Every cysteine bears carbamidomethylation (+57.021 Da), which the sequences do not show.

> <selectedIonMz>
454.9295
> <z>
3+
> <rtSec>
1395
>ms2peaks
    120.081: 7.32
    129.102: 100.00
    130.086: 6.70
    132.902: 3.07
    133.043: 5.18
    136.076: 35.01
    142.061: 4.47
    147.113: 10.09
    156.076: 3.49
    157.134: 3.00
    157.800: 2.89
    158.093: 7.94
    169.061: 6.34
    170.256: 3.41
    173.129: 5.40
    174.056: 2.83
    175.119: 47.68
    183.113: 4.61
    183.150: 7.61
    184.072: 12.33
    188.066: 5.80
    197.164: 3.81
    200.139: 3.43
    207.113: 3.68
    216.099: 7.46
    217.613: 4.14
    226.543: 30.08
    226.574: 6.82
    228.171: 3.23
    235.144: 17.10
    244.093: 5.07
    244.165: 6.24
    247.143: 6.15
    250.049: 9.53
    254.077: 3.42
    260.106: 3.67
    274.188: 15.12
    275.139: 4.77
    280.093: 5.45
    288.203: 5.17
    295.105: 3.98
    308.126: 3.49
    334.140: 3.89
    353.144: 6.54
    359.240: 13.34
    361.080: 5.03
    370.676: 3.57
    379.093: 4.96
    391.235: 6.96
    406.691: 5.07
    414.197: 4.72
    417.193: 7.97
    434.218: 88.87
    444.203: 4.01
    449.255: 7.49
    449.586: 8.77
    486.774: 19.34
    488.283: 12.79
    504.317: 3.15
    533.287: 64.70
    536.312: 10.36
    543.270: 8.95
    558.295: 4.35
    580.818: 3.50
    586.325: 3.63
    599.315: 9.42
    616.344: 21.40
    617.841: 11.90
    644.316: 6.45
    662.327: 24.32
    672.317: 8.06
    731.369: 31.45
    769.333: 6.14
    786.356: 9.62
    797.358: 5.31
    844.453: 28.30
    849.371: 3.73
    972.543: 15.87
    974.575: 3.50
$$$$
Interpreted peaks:
  175.119 y1
  288.203 y2
  359.240 y3
  488.283 y4
  616.344 y5
  731.369 y6
  844.453 y7
  972.543 y8
  486.774 y8++
  536.312 y9++
  617.841 y10++
  391.235 b3
  158.093 y1-NH3
  599.315 y5-NH3
  275.139 b2-NH3
  586.325 b10-NH3++
  449.255 precursor-NH3+++
  504.317 YVKI internal
  136.076 immonium Y
  449.586 precursor-NH3+++ 13C
Rank 1: KYVKIDQEAIR
Chance of being right: 0.99
Not ruled out: none
Formula: C61H103N17O18 | Error: -0.0 ppm | Intensity explained: 33% | Protein's organism: Fervidobacterium changbaicum

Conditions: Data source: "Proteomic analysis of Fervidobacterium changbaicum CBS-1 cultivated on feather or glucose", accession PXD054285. The analysed material came from Fervidobacterium changbaicum. For digestion, trypsin was used. Recorded on Orbitrap Exploris 480.